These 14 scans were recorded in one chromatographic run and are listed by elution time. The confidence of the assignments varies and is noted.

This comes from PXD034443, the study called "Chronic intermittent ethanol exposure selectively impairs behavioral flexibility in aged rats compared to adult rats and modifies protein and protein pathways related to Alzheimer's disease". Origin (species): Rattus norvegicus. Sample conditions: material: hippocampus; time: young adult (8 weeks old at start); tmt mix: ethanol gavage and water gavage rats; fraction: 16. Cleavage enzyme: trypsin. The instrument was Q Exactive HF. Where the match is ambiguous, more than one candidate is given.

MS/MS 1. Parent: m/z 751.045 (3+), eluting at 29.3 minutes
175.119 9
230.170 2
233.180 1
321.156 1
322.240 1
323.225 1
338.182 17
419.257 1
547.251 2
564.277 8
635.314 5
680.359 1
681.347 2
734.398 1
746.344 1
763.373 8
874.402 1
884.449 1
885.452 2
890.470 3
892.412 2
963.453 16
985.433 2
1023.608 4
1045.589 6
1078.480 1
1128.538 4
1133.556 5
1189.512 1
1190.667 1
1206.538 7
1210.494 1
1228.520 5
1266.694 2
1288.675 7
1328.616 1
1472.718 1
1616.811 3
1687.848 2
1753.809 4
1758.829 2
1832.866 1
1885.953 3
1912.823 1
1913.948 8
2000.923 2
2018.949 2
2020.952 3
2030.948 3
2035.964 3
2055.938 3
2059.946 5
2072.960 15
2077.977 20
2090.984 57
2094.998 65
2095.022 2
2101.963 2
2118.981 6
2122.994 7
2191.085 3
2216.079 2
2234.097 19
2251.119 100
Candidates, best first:
* (tmtpro)-NGK(tmtpro)DQDAEQAPEYR + a sodium ion in place of a proton (+21.982 Da) (site open) [90%]
Peak identities: 175.12 = y1; 338.18 = y2; 564.28 = y4; 635.31 = y5; 763.37 = y6; 892.41 = y7; 963.45 = y8; 1078.48 = y9; 1206.54 = y10; 1832.87 = y13; 419.26 = b1; 1045.59 = b4; 1288.68 = b6; 680.36 = b7^2+; 1616.81 = b9; 1687.85 = b10; 1913.95 = b12; 321.16 = y2-17; 547.25 = y4-17; 746.34 = y6-17; 874.40 = y7-18; 1189.51 = y10-17; 1758.83 = y12-17; 884.45 = b11-17^2+; 1885.95 = a12; 2251.12 = parent

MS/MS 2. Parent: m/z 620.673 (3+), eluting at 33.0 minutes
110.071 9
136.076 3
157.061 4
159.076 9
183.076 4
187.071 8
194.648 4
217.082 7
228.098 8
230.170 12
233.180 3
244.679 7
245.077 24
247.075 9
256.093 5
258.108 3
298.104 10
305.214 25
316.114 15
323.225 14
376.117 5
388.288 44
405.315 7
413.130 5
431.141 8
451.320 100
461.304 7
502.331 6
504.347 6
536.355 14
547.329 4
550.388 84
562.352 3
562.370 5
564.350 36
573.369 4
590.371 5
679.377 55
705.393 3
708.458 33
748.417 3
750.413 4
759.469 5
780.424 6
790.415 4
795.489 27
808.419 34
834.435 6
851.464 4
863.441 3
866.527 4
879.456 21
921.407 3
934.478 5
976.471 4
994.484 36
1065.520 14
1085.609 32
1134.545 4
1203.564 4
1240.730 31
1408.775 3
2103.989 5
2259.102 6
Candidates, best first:
* K(tmtpro)MDEADASSAVK(tmtpro) [98%]
Peak identities: 451.32 = y1; 550.39 = y2; 708.46 = y4; 795.49 = y5; 866.53 = y6; 564.35 = b2; 679.38 = b3; 808.42 = b4; 879.46 = b5; 994.48 = b6; 1065.52 = b7; 547.33 = b2-17; 790.42 = b4-18; 976.47 = b6-18; 1134.55 = b8-18; 405.32 = a1; 536.36 = a2; 780.42 = a4; 851.46 = a5; 159.08 = int. AS; 187.07 = int. AD; 217.08 = int. DE-28; 245.08 = int. DE; 247.08 = int. MD; 258.11 = int. ADA; 298.10 = int. DEA-18; 316.11 = int. DEA; 376.12 = int. MDE; 431.14 = int. DEAD; 305.21 = whole tag

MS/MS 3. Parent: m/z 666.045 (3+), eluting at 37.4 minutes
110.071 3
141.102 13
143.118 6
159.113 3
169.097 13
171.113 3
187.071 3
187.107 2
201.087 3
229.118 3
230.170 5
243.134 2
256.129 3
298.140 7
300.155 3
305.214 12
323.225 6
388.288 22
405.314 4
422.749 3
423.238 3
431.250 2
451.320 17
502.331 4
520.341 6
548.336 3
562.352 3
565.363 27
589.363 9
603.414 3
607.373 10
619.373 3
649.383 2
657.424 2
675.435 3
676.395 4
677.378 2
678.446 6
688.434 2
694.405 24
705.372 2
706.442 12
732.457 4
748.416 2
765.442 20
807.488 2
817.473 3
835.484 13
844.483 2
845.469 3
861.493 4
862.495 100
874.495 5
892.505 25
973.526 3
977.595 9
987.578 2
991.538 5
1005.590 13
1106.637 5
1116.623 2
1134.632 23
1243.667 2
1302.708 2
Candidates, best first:
* (tmtpro)-KSSVEGLEPAENK(tmtpro) [75%]
* K(tmtpro)SSVEGLEPAENK(tmtpro) [20%]
Positional isomers that this scan does not fully resolve.
Peak identities under the best match: 451.32 = y1; 565.36 = y2; 694.41 = y3; 765.44 = y4; 862.50 = y5; 991.54 = y6; 520.34 = b2; 607.37 = b3; 706.44 = b4; 835.48 = b5; 892.51 = b6; 1005.59 = b7; 1134.63 = b8; 548.34 = y2-17; 676.40 = y3-18; 677.38 = y3-17; 748.42 = y4-17; 844.48 = y5-18; 845.47 = y5-17; 422.75 = y5-18^2+; 423.24 = y5-17^2+; 973.53 = y6-18; 502.33 = b2-18; 589.36 = b3-18; 688.43 = b4-18; 817.47 = b5-18; 874.50 = b6-18; 987.58 = b7-18; 1116.62 = b8-18; 405.31 = a1; 678.45 = a4; 807.49 = a5; 977.60 = a7; 1106.64 = a8; 141.10 = int. PA-28; 143.12 = int. GL-28; 159.11 = int. SV-28; 169.10 = int. PA; 171.11 = int. GL; 187.07 = int. EG; 187.11 = int. SV; 201.09 = int. AE; 229.12 = int. VE; 243.13 = int. LE; 298.14 = int. EPA; 300.16 = int. EGL; 305.21 = whole tag

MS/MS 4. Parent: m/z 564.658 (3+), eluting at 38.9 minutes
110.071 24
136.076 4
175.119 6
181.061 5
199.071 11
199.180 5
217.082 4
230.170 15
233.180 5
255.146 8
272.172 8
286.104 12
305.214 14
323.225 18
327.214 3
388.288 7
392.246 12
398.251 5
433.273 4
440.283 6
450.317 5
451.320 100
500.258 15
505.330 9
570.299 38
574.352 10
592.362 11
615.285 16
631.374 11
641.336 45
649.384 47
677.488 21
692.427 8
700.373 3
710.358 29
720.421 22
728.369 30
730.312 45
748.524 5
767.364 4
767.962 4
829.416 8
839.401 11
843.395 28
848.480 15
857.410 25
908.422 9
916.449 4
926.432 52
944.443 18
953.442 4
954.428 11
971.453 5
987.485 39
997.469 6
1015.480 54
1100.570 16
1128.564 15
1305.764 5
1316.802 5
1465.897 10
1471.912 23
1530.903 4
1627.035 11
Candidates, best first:
* RAVAGDASESALLK(tmtpro) [99%]
Peak identities: 451.32 = y1; 677.49 = y3; 748.52 = y4; 327.21 = b3; 398.25 = b4; 570.30 = b6; 641.34 = b7; 728.37 = b8; 857.41 = b9; 944.44 = b10; 1015.48 = b11; 1128.56 = b12; 710.36 = b8-18; 839.40 = b9-18; 926.43 = b10-18; 997.47 = b11-18; 700.37 = a8; 829.42 = a9; 916.45 = a10; 987.49 = a11; 1100.57 = a12; 199.07 = int. SE-18; 217.08 = int. SE; 305.21 = whole tag

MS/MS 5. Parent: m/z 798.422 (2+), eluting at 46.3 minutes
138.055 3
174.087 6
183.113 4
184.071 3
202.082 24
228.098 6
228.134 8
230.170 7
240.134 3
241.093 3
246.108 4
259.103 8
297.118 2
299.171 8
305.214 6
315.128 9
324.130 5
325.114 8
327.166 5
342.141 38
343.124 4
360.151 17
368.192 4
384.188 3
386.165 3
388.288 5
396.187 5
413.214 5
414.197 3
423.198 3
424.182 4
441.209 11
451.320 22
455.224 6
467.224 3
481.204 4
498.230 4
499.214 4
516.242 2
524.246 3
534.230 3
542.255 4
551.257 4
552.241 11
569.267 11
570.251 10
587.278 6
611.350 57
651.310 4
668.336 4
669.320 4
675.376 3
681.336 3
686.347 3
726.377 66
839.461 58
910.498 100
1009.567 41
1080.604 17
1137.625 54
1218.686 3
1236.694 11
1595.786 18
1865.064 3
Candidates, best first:
* NSGTVGAVALDC(cam)K(tmtpro) [99%]
Peak identities: 451.32 = y1; 611.35 = y2; 726.38 = y3; 839.46 = y4; 910.50 = y5; 1009.57 = y6; 1080.60 = y7; 1137.63 = y8; 1236.69 = y9; 202.08 = b2; 259.10 = b3; 360.15 = b4; 516.24 = b6; 587.28 = b7; 686.35 = b8; 1218.69 = y9-18; 184.07 = b2-18; 241.09 = b3-18; 342.14 = b4-18; 343.12 = b4-17; 441.21 = b5-18; 498.23 = b6-18; 499.21 = b6-17; 569.27 = b7-18; 570.25 = b7-17; 668.34 = b8-18; 669.32 = b8-17; 174.09 = a2; 228.10 = int. SGT-18; 228.13 = int. VGA; 246.11 = int. SGT; 299.17 = int. GAVA; 305.21 = whole tag

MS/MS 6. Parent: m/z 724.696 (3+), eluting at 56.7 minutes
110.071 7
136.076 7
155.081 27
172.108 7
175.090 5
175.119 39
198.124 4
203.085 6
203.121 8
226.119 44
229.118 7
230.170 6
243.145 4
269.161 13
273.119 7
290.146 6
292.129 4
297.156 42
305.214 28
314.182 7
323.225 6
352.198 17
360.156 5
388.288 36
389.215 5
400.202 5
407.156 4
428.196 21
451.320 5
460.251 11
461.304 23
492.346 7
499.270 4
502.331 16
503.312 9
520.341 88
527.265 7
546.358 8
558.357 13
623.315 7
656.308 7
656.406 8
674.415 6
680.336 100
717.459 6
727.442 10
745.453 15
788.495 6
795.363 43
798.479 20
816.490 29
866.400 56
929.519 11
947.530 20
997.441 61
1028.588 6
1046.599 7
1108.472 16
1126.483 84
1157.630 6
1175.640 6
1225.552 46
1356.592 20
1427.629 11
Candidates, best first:
* SK(tmtpro)PGAAMVEMADGYAVDR [99%]
Peak identities: 175.12 = y1; 290.15 = y2; 389.22 = y3; 460.25 = y4; 623.32 = y5; 680.34 = y6; 795.36 = y7; 866.40 = y8; 997.44 = y9; 1126.48 = y10; 1225.55 = y11; 1356.59 = y12; 1427.63 = y13; 520.34 = b2; 674.42 = b4; 745.45 = b5; 816.49 = b6; 947.53 = b7; 1046.60 = b8; 1175.64 = b9; 273.12 = y2-17; 1108.47 = y10-18; 502.33 = b2-18; 503.31 = b2-17; 656.41 = b4-18; 727.44 = b5-18; 798.48 = b6-18; 929.52 = b7-18; 1028.59 = b8-18; 1157.63 = b9-18; 492.35 = a2; 717.46 = a5; 788.50 = a6; 155.08 = int. PG; 175.09 = int. AM-28; 203.09 = int. AM; 226.12 = int. PGA; 229.12 = int. VE; 292.13 = int. GYA; 297.16 = int. PGAA; 360.16 = int. MVE; 407.16 = int. ADGY; 428.20 = int. PGAAM; 527.27 = int. PGAAMV; 136.08 = immonium Y; 305.21 = whole tag

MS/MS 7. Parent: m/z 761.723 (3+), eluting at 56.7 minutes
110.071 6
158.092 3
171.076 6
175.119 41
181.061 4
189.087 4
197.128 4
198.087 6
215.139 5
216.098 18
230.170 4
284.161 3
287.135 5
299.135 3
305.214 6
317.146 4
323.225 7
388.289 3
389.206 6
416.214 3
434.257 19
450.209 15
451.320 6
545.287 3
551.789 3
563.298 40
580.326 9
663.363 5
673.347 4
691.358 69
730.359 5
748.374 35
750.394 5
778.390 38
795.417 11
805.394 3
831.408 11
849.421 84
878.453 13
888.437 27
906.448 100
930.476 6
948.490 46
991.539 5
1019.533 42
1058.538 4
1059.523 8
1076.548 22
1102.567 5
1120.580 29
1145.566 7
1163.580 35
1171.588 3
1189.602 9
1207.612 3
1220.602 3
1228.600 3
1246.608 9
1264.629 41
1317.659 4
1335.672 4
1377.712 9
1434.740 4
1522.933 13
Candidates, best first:
* (tmtpro)-EEQSQITSQVTGQIGW(diox)R [60%]
Peak identities: 175.12 = y1; 450.21 = y3; 748.37 = y6; 849.42 = y7; 948.49 = y8; 1076.55 = y9; 1163.58 = y10; 1264.63 = y11; 1377.71 = y12; 434.26 = b1; 563.30 = b2; 691.36 = b3; 778.39 = b4; 906.45 = b5; 1019.53 = b6; 1120.58 = b7; 1207.61 = b8; 1335.67 = b9; 1434.74 = b10; 158.09 = y1-17; 831.41 = y7-18; 930.48 = y8-18; 1058.54 = y9-18; 1059.52 = y9-17; 1145.57 = y10-18; 1246.61 = y11-18; 545.29 = b2-18; 673.35 = b3-18; 888.44 = b5-18; 1102.57 = b7-18; 1189.60 = b8-18; 1317.66 = b9-18; 663.36 = a3; 750.39 = a4; 878.45 = a5; 991.54 = a6; 171.08 = int. TS-18; 189.09 = int. TS; 197.13 = int. IT-18; 198.09 = int. QS-18; 215.14 = int. IT; 216.10 = int. QS; 287.14 = int. TGQ; 299.14 = int. TSQ-18; 317.15 = int. TSQ; 416.21 = int. TSQV; 305.21 = whole tag

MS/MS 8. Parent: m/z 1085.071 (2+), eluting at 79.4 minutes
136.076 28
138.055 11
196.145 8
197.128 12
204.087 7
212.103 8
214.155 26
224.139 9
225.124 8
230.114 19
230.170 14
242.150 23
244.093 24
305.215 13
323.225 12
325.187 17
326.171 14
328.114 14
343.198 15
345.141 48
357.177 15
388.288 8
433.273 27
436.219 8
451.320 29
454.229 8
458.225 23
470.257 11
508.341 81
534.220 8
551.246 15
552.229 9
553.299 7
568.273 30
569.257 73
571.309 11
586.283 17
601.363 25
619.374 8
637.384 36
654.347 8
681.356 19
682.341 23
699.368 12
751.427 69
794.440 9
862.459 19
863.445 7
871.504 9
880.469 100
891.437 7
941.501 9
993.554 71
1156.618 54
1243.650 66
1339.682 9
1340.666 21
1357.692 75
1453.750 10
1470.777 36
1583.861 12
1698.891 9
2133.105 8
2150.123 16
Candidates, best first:
* QLTQDLLNSYIENEGK(tmtpro) [99%]
Peak identities: 451.32 = y1; 508.34 = y2; 637.38 = y3; 751.43 = y4; 880.47 = y5; 993.55 = y6; 1156.62 = y7; 1243.65 = y8; 1357.69 = y9; 1470.78 = y10; 1583.86 = y11; 1698.89 = y12; 242.15 = b2; 343.20 = b3; 586.28 = b5; 699.37 = b6; 619.37 = y3-18; 862.46 = y5-18; 863.45 = y5-17; 1339.68 = y9-18; 1340.67 = y9-17; 1453.75 = y10-17; 224.14 = b2-18; 225.12 = b2-17; 325.19 = b3-18; 326.17 = b3-17; 454.23 = b4-17; 568.27 = b5-18; 569.26 = b5-17; 681.36 = b6-18; 682.34 = b6-17; 794.44 = b7-18; 214.16 = a2; 212.10 = int. TQ-18; 230.11 = int. TQ; 244.09 = int. QD; 345.14 = int. TQD; 357.18 = int. QDL; 458.23 = int. LTQD; 470.26 = int. QDLL; 136.08 = immonium Y; 305.22 = whole tag

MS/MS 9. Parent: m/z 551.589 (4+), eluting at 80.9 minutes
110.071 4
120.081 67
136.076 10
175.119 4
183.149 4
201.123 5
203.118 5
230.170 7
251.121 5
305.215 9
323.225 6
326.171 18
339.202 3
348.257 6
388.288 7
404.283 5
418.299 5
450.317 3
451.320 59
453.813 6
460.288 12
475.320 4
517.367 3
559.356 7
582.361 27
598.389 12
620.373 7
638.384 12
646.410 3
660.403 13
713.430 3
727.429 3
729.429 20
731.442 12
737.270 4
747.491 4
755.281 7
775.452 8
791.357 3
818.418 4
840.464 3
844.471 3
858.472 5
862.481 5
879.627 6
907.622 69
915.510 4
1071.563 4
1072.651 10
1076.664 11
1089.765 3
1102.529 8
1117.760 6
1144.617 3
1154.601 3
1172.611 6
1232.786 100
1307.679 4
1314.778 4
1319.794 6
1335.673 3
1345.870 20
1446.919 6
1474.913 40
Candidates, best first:
* (tmtpro)-GLK(tmtpro)PLDIEFMK(tmtpro) [98%]
Peak identities: 451.32 = y1; 582.36 = y2; 729.43 = y3; 858.47 = y4; 475.32 = b2; 907.62 = b3; 1117.76 = b5; 1232.79 = b6; 1345.87 = b7; 1474.91 = b8; 840.46 = y4-18; 879.63 = a3; 1089.77 = a5; 1446.92 = a8; 326.17 = int. PLD; 120.08 = immonium F; 305.22 = whole tag

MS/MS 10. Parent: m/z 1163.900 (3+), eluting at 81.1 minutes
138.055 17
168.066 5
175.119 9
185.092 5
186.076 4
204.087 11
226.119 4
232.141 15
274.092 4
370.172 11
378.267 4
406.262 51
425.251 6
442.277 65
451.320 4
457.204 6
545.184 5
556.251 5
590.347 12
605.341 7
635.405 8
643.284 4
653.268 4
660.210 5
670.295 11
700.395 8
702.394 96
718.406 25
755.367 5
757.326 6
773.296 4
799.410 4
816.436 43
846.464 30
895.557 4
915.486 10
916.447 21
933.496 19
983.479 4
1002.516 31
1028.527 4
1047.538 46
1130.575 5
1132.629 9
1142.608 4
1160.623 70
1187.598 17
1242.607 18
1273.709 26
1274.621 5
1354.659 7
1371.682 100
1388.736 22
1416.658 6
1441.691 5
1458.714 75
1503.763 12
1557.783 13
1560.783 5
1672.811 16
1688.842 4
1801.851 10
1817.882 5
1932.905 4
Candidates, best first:
* (tmtpro)-TPSQQSNILDN(deam)GQEDVSPSGQWNPYPLGR [99%]
Peak identities: 175.12 = y1; 232.14 = y2; 442.28 = y4; 605.34 = y5; 702.39 = y6; 816.44 = y7; 1002.52 = y8; 1130.58 = y9; 1187.60 = y10; 1274.62 = y11; 1371.68 = y12; 1458.71 = y13; 1557.78 = y14; 1672.81 = y15; 1801.85 = y16; 406.26 = b1; 590.35 = b3; 718.41 = b4; 846.46 = b5; 933.50 = b6; 1047.54 = b7; 1160.62 = b8; 1273.71 = b9; 1388.74 = b10; 1503.76 = b11; 1560.78 = b12; 1688.84 = b13; 1817.88 = b14; 1932.91 = b15; 425.25 = y4-17; 799.41 = y7-17; 1354.66 = y12-17; 1441.69 = y13-17; 700.40 = b4-18; 915.49 = b6-18; 1142.61 = b8-18; 378.27 = a1; 1132.63 = a8; 185.09 = int. PS; 370.17 = int. PSGQ; 556.25 = int. PSGQW; 670.30 = int. PSGQWN

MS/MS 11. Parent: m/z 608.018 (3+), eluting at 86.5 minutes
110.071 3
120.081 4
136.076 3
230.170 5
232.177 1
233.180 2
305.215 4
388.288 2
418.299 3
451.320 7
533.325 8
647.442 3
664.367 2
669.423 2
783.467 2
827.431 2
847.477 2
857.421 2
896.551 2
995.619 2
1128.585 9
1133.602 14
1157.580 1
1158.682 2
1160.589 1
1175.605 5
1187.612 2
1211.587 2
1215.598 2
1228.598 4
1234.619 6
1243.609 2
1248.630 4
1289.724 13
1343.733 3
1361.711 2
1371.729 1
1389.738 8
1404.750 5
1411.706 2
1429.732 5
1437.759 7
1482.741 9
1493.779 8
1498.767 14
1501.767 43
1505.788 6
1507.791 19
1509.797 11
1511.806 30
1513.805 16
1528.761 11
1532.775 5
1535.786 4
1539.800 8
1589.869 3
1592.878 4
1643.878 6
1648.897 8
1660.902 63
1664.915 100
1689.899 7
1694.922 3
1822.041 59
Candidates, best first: no confident match

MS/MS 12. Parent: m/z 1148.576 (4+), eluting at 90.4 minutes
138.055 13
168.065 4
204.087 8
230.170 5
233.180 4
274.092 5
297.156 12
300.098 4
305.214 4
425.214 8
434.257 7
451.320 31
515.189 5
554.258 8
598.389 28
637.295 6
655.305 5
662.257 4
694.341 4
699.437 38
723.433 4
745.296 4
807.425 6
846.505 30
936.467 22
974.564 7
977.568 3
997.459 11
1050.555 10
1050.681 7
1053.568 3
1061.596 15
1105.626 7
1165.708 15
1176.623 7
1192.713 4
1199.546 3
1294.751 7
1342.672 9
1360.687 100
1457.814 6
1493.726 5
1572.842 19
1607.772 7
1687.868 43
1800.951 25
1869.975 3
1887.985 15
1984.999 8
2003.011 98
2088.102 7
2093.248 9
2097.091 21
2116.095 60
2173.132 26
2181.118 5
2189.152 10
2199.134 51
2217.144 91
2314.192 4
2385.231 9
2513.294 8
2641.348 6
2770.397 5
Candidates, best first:
* (tmtpro)-EALK(tmtpro)DEYDDLSDLTPAQQETLNDW(ox)DSQFTFK(tmtpro) [75%]
Peak identities: 451.32 = y1; 598.39 = y2; 699.44 = y3; 846.51 = y4; 974.56 = y5; 1061.60 = y6; 1176.62 = y7; 1493.73 = y9; 1607.77 = y10; 434.26 = b1; 1050.68 = b4; 1165.71 = b5; 1294.75 = b6; 1457.81 = b7; 1572.84 = b8; 1687.87 = b9; 1800.95 = b10; 1887.99 = b11; 2003.01 = b12; 2116.10 = b13; 2217.14 = b14; 2314.19 = b15; 2385.23 = b16; 2513.29 = b17; 2641.35 = b18; 2770.40 = b19; 1360.69 = y8-18; 1869.98 = b11-18; 1985.00 = b12-18; 2199.13 = b14-18; 2088.10 = a13; 2189.15 = a14; 297.16 = int. PAQ; 425.21 = int. PAQQ; 554.26 = int. PAQQE; 655.31 = int. PAQQET; 305.21 = whole tag

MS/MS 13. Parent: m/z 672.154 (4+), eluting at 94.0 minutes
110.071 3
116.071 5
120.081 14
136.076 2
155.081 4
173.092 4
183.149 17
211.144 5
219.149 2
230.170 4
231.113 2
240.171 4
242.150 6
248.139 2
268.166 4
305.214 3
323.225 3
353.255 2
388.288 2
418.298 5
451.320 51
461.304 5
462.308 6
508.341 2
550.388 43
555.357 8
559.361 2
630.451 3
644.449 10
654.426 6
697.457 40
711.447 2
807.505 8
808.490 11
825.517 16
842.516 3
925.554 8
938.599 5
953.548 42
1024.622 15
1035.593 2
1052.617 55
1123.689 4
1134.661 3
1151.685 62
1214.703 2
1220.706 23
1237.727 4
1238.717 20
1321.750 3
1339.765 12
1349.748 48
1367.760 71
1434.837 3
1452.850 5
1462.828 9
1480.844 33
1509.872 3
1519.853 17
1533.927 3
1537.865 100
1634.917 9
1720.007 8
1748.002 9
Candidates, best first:
* (tmtpro)-IHVGNQVVSELGPIIQFVK(tmtpro) [99%]
Peak identities: 451.32 = y1; 550.39 = y2; 697.46 = y3; 825.52 = y4; 938.60 = y5; 1134.66 = y18^2+; 418.30 = b1; 555.36 = b2; 654.43 = b3; 711.45 = b4; 953.55 = b6; 1052.62 = b7; 1151.69 = b8; 1238.72 = b9; 1367.76 = b10; 1480.84 = b11; 1537.87 = b12; 1634.92 = b13; 1748.00 = b14; 807.51 = y4-18; 808.49 = y4-17; 1035.59 = b7-17; 1220.71 = b9-18; 1349.75 = b10-18; 1462.83 = b11-18; 1519.85 = b12-18; 925.55 = a6; 1024.62 = a7; 1123.69 = a8; 1339.77 = a10; 1452.85 = a11; 1509.87 = a12; 1720.01 = a14; 155.08 = int. GP; 183.15 = int. PI-28; 211.14 = int. PI; 242.15 = int. IQ; 268.17 = int. LGP; 110.07 = immonium H; 120.08 = immonium F; 305.21 = whole tag

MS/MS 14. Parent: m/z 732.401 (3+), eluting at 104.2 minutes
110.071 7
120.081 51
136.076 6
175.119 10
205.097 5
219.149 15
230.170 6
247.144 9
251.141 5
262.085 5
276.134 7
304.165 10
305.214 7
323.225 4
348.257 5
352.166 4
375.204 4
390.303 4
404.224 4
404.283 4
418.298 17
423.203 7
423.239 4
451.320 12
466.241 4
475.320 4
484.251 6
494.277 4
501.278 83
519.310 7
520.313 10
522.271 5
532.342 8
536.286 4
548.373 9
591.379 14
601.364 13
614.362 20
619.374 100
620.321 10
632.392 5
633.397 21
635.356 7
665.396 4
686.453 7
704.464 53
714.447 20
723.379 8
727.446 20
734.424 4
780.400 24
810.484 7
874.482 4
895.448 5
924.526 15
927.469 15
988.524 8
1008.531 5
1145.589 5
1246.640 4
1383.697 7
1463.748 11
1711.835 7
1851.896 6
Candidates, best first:
* VFGFAIVATSTLNM(ox)LIPSAAR [99%]
Peak identities: 175.12 = y1; 404.22 = y4; 501.28 = y5; 251.14 = y5^2+; 614.36 = y6; 727.45 = y7; 874.48 = y8; 988.52 = y9; 247.14 = b2; 304.17 = b3; 522.27 = b5; 635.36 = b6; 734.42 = b7; 484.25 = y5-17; 810.48 = y8-64; 924.53 = y9-64; 219.15 = a2; 494.28 = a5; 276.13 = int. GFA; 352.17 = int. FGF; 423.20 = int. FGFA; 120.08 = immonium F